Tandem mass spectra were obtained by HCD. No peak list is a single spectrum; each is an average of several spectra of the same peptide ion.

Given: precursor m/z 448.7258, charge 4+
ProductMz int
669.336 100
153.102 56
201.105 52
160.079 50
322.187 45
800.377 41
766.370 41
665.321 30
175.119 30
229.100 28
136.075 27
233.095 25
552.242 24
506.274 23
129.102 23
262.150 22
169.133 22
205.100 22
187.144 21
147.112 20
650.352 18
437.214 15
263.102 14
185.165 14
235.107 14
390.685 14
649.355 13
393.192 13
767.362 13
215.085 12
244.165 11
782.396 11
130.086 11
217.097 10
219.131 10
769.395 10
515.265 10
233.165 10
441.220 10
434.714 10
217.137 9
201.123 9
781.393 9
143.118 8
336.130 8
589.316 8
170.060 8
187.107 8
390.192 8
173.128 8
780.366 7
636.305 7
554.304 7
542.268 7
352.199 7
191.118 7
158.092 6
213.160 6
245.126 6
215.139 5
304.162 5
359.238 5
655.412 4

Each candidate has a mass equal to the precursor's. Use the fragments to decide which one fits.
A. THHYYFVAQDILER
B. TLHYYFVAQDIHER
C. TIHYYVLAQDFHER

It's B: TLHYYFVAQDIHER.

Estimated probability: 0.99
Explained peaks: 136.075 (imm Y); 158.092 (y1-NH3+); 175.119 (y1+); 187.144 (a2+); 215.139 (b2+); 304.162 (y2+); 352.199 (b3+); 390.192 (y6-H2O++); 390.685 (y6-NH3++); 434.714 (y7++); 441.220 (y3+); 515.265 (b4+); 554.304 (y4+); 669.336 (y5+); 780.366 (y6-NH3+); 800.377 (b13-H2O++)